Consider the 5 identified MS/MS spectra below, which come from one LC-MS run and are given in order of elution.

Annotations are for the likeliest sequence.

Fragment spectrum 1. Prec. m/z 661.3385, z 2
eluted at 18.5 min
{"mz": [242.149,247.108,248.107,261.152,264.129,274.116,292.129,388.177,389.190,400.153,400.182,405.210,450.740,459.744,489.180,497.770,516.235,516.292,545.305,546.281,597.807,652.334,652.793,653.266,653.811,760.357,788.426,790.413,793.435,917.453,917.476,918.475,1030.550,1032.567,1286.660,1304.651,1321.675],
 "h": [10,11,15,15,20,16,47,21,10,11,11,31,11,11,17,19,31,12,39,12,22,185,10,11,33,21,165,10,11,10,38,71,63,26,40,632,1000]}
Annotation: 545.31 -> y5, 788.43 -> y7 +KD, 917.48 -> y8 +E, 1030.55 -> y9 +I, 292.13 -> b2 +QY, 405.21 -> b3 +I, 389.19 -> b6 2+ +EKD, 274.12 -> b2-H2O, 760.36 -> b6-NH3, 264.13 -> a2, 652.33 -> p-H2O 2+, 1321.68 -> p, 242.15 -> int(GAL)
Candidate: QYIEKDGALER
Confidence: 90%

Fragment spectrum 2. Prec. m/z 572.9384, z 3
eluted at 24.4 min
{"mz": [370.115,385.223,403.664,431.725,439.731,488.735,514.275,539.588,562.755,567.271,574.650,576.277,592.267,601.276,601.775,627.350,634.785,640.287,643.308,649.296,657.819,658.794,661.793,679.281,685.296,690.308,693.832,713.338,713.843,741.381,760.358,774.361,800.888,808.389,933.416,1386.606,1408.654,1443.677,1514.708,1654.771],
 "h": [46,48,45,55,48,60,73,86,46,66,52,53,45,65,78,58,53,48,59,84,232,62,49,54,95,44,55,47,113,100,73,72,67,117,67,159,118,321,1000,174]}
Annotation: 385.22 -> y3 +HTK, 514.28 -> y4 +E, 627.35 -> y5 +L, 741.38 -> y6 +N, 439.73 -> y7 2+ +H, 601.28 -> y9 2+ +C(cam)Y, 657.82 -> y10 2+ +L, 1443.68 -> y11 +E, 1514.71 -> y12 +A, 808.39 -> y13 2+ +T, 592.27 -> y9-H2O 2+, 649.30 -> y10-NH3 2+, 713.34 -> y11-H2O 2+, 567.27 -> p-NH3 3+, 601.78 -> y9 2+ iso1
Candidate: TTAELC(cam)YHNLEHTK
Confidence: 99%

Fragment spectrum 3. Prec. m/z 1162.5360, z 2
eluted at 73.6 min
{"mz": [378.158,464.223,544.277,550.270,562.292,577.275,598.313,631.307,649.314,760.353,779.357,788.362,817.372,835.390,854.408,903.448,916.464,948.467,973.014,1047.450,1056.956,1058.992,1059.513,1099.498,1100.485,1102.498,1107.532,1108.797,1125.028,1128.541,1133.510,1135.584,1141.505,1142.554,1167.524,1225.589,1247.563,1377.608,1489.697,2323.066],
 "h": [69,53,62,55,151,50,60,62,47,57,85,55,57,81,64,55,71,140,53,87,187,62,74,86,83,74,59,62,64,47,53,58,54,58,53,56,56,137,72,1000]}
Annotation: 1100.49 -> y9, 1247.56 -> y10 +F, 1489.70 -> y12 +IE, 562.29 -> b5, 649.31 -> b6 +S, 835.39 -> b8 +EG, 948.47 -> b9 +I, 1047.45 -> y18-H2O 2+, 544.28 -> b5-H2O, 631.31 -> b6-H2O, 760.35 -> b7-H2O, 817.37 -> b8-H2O, 1059.51 -> b10-H2O
Candidate: IVYDASEGIEFPSETFDNYK
Confidence: 90%

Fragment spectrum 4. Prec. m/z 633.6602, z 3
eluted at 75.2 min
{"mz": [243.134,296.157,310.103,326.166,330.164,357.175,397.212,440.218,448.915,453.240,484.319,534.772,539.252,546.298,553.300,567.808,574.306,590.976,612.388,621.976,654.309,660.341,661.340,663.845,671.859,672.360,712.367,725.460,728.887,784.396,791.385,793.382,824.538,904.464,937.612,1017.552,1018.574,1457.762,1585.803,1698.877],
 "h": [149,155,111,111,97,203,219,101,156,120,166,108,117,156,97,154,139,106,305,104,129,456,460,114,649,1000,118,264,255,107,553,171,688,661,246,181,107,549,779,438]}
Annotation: 546.30 -> y5, 660.34 -> y6 +N, 791.39 -> y7 +M, 904.46 -> y8 +L, 1017.55 -> y9 +L, 671.86 -> y12 2+ +PVE, 728.89 -> y13 2+ +N, 1585.80 -> y14 +E, 1698.88 -> y15 +L, 654.31 -> b6, 784.40 -> y14-H2O 2+, 296.16 -> b3-H2O, 539.25 -> b5-H2O, 243.13 -> int(LE), 357.18 -> int(LEN), 672.36 -> y12 2+ iso1
Candidate: EALENPVELLMNGDAKR
Confidence: 99%

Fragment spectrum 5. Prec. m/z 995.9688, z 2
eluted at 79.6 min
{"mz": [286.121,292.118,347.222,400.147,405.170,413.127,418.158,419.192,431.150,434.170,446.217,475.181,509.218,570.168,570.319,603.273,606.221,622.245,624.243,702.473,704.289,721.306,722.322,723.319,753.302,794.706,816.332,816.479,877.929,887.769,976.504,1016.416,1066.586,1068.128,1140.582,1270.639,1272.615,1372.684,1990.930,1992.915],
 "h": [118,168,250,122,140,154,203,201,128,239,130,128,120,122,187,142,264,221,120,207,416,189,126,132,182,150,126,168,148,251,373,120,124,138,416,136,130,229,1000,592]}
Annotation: 347.22 -> y3 +SIK, 816.48 -> y7, 976.50 -> y8 +C(cam), 1270.64 -> y10 +MY, 418.16 -> b4, 475.18 -> b5 +G, 622.25 -> b6 +F, 721.31 -> b7 +V, 400.15 -> b4-H2O, 704.29 -> b7-NH3, 419.19 -> int(DGFV), 570.17 -> int(MYC(cam)D)
Candidate: NSTDGFVMYC(cam)DLLQSIK
Confidence: 90%

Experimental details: Taxon: Flavobacterium johnsoniae. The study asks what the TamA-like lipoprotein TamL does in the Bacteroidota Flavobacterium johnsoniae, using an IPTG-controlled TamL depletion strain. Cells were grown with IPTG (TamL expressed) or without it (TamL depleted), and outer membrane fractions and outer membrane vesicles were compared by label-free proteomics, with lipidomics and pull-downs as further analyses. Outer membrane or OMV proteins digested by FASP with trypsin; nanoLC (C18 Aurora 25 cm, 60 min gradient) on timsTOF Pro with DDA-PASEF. Sample conditions: medium: CYE medium. Proteins were proteolysed with trypsin. Instrument: timsTOF Pro.